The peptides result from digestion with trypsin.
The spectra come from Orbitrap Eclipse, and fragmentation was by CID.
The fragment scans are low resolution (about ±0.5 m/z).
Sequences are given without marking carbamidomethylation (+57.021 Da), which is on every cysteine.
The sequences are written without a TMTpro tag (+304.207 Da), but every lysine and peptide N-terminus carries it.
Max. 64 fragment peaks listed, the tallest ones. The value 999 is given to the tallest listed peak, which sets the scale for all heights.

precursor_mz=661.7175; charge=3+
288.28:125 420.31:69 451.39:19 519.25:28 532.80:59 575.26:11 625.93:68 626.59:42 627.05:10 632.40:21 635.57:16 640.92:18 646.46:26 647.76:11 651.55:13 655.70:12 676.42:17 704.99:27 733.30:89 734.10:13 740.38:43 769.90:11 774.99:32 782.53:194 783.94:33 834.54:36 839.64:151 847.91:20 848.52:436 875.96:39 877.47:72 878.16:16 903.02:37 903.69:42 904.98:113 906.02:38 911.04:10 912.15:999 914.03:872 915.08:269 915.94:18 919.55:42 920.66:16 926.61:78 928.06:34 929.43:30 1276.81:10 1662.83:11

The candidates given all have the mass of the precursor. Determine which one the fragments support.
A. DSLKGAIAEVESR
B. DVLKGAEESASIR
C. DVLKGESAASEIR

Answer: C

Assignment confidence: confident
Identified fragments:
y_2: 288.28
b_1: 420.31
b_2: 519.25
b_4++: 532.80
b_6++: 625.93
b_3: 632.40
y_6: 646.46
b_8++: 704.99
y_7 or y_11++: 733.30
b_9++: 740.38
b_10-H2O++: 774.99
y_12++: 782.53
b_10++: 783.94
b_11-H2O++: 839.64
b_11++: 848.52
b_12++: 904.98
y_9: 919.55
y_9 isotope: 920.66